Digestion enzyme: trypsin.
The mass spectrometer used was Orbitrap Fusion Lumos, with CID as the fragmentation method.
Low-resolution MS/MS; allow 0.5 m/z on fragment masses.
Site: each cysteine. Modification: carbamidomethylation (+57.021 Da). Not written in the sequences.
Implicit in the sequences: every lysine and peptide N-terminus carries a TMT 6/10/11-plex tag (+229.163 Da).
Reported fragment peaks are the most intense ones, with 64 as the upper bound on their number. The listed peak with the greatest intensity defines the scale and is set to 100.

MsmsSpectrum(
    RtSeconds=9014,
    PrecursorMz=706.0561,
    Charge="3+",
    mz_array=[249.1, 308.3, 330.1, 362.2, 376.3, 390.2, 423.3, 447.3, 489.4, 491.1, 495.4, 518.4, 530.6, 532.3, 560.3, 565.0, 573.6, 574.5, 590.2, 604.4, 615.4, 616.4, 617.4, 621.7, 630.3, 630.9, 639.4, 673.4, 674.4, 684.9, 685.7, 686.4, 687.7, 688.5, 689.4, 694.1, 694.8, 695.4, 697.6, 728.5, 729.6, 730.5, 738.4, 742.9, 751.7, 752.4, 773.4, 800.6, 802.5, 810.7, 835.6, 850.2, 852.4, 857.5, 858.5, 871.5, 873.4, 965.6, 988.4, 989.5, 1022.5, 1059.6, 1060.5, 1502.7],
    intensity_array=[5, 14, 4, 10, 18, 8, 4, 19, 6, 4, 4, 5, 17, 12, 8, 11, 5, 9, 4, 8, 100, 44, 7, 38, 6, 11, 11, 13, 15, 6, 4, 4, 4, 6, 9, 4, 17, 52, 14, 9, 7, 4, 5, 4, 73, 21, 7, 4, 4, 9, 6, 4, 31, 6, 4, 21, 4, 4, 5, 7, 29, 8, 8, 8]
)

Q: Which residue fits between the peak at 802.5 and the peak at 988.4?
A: It works out to 185.9, which fits tryptophan (W) (residue mass 186.1).

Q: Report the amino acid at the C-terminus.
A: Lysine (K).

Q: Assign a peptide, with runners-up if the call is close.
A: AEPM[Oxidation]QWASLELPAAK (confidence 0.99)

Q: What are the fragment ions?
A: [(308.3, "y4++"), (376.3, "y1+"), (447.3, "y2+"), (518.4, "y3+"), (530.6, "b7++"), (565.0, "y9++"), (615.4, "y4+"), (616.4, "y4+ 13C"), (621.7, "b9-H2O++"), (630.3, "b9++"), (674.4, "b4+"), (694.8, "b10++"), (728.5, "y5+"), (751.7, "b11++"), (802.5, "b5+"), (857.5, "y6+"), (858.5, "y6+ 13C"), (988.4, "b6+"), (1059.6, "b7+")]

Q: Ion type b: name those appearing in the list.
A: b4, b5, b6, b7, b9, b10 and b11.

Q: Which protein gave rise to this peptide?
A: Cysteine and histidine-rich domain-containing protein 1 (CHORDC1, Q9UHD1), residues 307 to 321.

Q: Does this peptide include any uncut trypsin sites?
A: None.